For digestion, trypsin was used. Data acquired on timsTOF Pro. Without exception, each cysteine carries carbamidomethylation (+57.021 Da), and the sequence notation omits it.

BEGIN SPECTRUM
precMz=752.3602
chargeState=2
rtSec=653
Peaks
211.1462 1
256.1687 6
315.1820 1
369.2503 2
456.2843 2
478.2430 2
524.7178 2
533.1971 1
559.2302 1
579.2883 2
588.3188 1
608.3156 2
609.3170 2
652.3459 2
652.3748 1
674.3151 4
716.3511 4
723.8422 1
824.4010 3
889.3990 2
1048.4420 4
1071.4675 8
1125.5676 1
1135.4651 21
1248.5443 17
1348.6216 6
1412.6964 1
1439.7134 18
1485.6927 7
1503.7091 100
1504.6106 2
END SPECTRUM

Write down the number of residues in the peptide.
It contains 14 residues.

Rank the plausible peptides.
GVVISCGDHTVM[+15.9949]GR
P(correct): 0.99

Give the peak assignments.
1503.71  p
1135.47  y10
1248.54  y11
1071.47  y10-CH4SO
256.17  b3
716.35  y6
674.32  y12++
1048.44  y9
824.40  y8-CH4SO
478.24  y4
456.28  b5
369.25  b4
524.72  y9++
579.29  y5
723.84  y13++
559.23  y10-H2O++